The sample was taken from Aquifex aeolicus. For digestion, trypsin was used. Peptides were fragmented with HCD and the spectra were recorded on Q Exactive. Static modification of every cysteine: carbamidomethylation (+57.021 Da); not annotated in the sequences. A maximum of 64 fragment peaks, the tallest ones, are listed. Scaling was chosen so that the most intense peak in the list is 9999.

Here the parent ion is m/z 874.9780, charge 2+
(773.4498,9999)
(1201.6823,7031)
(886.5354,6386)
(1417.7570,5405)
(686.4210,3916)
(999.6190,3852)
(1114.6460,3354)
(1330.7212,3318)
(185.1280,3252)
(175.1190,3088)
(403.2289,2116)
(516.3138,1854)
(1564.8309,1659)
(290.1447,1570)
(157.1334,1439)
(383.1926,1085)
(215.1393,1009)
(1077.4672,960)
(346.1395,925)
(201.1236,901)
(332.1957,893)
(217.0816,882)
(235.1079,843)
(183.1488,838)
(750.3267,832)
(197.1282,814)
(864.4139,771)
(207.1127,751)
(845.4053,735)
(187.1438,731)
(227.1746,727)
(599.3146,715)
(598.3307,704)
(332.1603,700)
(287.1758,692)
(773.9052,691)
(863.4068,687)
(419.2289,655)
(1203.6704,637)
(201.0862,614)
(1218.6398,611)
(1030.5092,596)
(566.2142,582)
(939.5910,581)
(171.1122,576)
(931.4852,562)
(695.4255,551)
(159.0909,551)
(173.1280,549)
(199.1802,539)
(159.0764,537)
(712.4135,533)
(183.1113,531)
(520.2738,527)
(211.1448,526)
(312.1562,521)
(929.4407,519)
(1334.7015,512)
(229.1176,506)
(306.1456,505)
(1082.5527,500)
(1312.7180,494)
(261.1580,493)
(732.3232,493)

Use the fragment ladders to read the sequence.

Precursor record: m/z 874.9780 | charge 2+ | neutral mass 1747.941 Da.

y ladder, read from the C-terminal end, beginning with water plus a proton (19.018):
y1 175.1190: +156.1012 = R
y2 290.1447: +115.0257 = D
y3 403.2289: +113.0842 = L/I
y4 516.3138: +113.0849 = L/I
y6 686.4210: +170.1072 = a gap that may be A + V, or G + L/I (this step gives no order)
y7 773.4498: +87.0288 = S
y8 886.5354: +113.0856 = L/I
y9 999.6190: +113.0836 = L/I
y10 1114.6460: +115.0270 = D
y11 1201.6823: +87.0363 = S
y12 1330.7212: +129.0389 = E
y13 1417.7570: +87.0358 = S
y14 1564.8309: +147.0739 = F
From the last y ion up to MH+: 184.12 = a gap that may be A + L/I (this step gives no order)

b series, N-terminal end first, starting from the mass of a proton (1.007):
b2 185.1280: +184.1207 = a gap that may be A + L/I (this step gives no order)
b3 332.1957: +147.0677 = F
b4 419.2289: +87.0332 = S
b 750.3267: +331.0978 = a stretch that the mass alone does not identify
b 863.4068: +113.0801 = L/I

Together the steps give <gap 184.1207>FSESDLLS<gap 170.1072>LLDR, with each open stretch written as its mass. L stands for leucine or isoleucine, which have the same mass.

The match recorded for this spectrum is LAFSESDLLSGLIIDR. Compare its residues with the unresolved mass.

LA accounts for the 184.1207 gap (calc. 184.121).
GL accounts for the 170.1072 gap (calc. 170.106).
The whole peptide comes to 1747.936 Da, against 1747.941 measured.

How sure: firm
What each peak is: 157.13 a(2) | 171.11 internal GL | 173.13 internal LS-28 | 175.12 y(1) | 183.11 internal LS-18 | 185.13 b(2) | 199.18 internal LL-28 | 201.12 internal LS | 207.11 internal FS-28 | 217.08 internal SE | 227.17 internal LL | 229.12 internal DL | 235.11 internal FS | 290.14 y(2) | 306.15 internal AFS | 332.20 b(3) | 403.23 y(3) | 419.23 b(4) | 516.31 y(4) | 686.42 y(6) | 732.32 b(7)-18 | 750.33 b(7) | 773.45 y(7) | 773.91 y(14)-18(2+) | 845.41 b(8)-18 | 863.41 b(8) | 886.54 y(8) | 999.62 y(9) | 1114.65 y(10) | 1201.68 y(11) | 1312.72 y(12)-18 | 1330.72 y(12) | 1417.76 y(13) | 1564.83 y(14)